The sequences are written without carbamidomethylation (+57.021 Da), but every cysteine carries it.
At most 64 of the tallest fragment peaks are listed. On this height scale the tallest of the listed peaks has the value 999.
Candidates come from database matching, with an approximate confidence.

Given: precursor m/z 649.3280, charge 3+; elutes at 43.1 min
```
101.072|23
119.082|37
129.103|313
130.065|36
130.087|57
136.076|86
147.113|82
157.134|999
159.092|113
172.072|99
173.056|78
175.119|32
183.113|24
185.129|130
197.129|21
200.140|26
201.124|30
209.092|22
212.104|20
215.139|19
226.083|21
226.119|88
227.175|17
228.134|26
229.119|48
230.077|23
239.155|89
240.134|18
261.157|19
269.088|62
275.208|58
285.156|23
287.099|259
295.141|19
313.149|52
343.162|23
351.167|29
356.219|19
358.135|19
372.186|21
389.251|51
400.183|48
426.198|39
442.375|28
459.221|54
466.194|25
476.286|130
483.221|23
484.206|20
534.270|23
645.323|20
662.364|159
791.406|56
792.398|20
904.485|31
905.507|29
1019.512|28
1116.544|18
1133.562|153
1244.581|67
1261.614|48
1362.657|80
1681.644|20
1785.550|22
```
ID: AIDGNLTQNDLEWSNKK (0.99)
Elemental formula: C83H132N24O30; Precursor error: +4.1 ppm; Backbone bonds with an ion: 12 of 16; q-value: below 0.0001; Protein match: Phosphoribosylamine--glycine ligase (purD, A0A0B7GZP3); Observed mass: 1944.962 Da
Fragment matches: 101.072 immonium Q, 129.103 y1-H2O, 130.087 y1-NH3, 147.113 y1, 157.134 a2, 159.092 immonium W, 172.072 internal GN, 173.056 internal DG, 185.129 b2, 197.129 internal LT-H2O, 200.140 internal NL-CO, 201.124 internal ID-CO, 215.139 internal LT, 228.134 internal NL, 229.119 internal ID, 230.077 internal ND, 275.208 y2, 285.156 internal GNL, 287.099 internal DGN, 343.162 internal NDL, 358.135 internal QND, 389.251 y3, 400.183 internal IDGN, 476.286 y4, 662.364 y5, 791.406 y6, 904.485 y7, 1019.512 y8, 1116.544 y9-NH3, 1133.562 y9, 1244.581 y10-NH3, 1261.614 y10, 1362.657 y11

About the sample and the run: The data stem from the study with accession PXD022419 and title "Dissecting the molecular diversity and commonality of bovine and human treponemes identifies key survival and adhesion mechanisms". The sample: material: cell pellet. Protease for the digest: trypsin. Analysis was carried out on Q Exactive.